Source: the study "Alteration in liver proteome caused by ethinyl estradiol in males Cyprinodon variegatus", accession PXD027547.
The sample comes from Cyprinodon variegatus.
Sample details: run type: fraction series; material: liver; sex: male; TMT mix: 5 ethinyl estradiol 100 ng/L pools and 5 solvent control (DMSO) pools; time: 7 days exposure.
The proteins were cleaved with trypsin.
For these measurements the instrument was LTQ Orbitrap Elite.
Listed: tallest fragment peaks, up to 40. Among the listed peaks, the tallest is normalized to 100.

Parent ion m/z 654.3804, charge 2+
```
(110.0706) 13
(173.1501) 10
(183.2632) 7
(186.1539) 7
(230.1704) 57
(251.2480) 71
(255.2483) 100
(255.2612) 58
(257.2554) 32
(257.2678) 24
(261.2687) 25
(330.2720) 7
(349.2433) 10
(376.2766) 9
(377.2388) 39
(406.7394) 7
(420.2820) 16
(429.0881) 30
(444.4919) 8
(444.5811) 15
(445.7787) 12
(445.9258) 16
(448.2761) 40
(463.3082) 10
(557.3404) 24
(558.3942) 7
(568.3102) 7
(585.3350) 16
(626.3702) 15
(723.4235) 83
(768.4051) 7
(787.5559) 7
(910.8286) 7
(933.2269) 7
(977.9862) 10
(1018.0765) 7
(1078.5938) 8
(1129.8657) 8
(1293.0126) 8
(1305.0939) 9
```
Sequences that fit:
1. [TMT6plex]-FAHPYSK[TMT6plex], probability 0.99
PTMs: a TMT 6/10/11-plex tag on the N-terminus and a TMT 6/10/11-plex tag on K7; Calculated mass: 1306.7440 Da; Precursor error: +1.8 ppm; Matched intensity: 39%; Backbone bonds with an ion: 6 of 6; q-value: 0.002; Precursor neutral mass: 1306.746 Da; Order taken from the database: none
Annotated peaks:
723.4235 y4
230.1704 cleaved tag
448.2761 b2
377.2388 b1
557.3404 a3
420.2820 a2
585.3350 b3
626.3702 y3
110.0706 immonium H
463.3082 y2
349.2433 a1
376.2766 y1